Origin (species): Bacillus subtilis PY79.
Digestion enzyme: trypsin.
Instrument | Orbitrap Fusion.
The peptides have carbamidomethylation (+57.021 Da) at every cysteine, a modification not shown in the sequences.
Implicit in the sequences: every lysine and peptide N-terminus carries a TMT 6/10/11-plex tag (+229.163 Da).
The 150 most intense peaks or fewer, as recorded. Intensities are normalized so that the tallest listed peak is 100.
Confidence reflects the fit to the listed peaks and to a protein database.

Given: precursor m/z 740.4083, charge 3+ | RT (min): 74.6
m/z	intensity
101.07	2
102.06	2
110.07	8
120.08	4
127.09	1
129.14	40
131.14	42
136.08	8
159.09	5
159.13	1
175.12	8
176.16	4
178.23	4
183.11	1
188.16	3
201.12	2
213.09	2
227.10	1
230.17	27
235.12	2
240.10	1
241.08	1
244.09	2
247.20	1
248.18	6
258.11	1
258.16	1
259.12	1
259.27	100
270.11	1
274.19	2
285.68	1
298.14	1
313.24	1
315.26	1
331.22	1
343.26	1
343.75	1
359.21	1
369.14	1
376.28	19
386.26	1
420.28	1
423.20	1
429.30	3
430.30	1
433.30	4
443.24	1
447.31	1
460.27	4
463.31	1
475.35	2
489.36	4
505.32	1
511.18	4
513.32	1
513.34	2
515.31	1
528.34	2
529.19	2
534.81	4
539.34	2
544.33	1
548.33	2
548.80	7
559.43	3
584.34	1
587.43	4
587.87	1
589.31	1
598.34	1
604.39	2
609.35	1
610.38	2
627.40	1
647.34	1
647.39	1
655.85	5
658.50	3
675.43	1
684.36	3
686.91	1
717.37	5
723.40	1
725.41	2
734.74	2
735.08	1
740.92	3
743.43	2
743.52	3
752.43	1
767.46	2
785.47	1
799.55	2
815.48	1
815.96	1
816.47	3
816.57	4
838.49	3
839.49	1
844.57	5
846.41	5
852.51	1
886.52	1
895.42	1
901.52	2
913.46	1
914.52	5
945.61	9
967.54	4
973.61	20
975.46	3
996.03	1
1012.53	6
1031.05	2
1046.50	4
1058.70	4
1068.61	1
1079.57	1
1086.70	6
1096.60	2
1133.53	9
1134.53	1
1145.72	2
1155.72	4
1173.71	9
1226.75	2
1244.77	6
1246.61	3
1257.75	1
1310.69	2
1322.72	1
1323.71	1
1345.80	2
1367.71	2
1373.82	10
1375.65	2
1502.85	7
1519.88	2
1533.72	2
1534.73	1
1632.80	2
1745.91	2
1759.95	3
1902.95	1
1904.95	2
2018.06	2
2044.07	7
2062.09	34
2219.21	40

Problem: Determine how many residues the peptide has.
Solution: Residue count: 15.

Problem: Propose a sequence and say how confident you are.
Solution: KVGTELSAEEQEWVR
Match confidence: almost certain

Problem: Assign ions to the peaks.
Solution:
- y1, 175.12
- y2, 274.19
- y3, 460.27
- y4, 589.31
- y5, 717.37
- y6, 846.41
- y7, 975.46
- y8, 1046.50
- y9, 1133.53
- y10, 1246.61
- y11, 1375.65
- y13, 1533.72
- y14, 1632.80
- b1, 587.43
- b2²⁺, 343.75
- b3, 743.52
- b4, 844.57
- b5, 973.61
- b6, 1086.70
- b8, 1244.77
- b9, 1373.82
- b10, 1502.85
- b11²⁺, 815.96
- b12, 1759.95
- y3-NH3, 443.24
- b7-H2O, 1155.72
- b8-H2O, 1226.75
- a1, 559.43
- a2, 658.50
- a4, 816.57
- a5, 945.61
- a6, 1058.70
- prec-NH3³⁺, 734.74
- prec, 2219.21
- imm(Q), 101.07
- imm(E), 102.06
- imm(W), 159.09
- whole tag, 230.17
- tag reporter, 129.14
- tag reporter, 131.14
- prec-NH3³⁺ isotope, 735.08
- y9 isotope, 1134.53
- y13 isotope, 1534.73

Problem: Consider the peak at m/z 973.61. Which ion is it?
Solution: What appears at m/z 973.61 is b5, namely the first 5 residues (KVGTE), charge 1+.

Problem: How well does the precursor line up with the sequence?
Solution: The theoretical value, m/z 740.4073, yields a relative error of +1.4 ppm.

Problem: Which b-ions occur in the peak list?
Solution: b1, b2, b3, b4, b5, b6, b8, b9, b10, b11 and b12.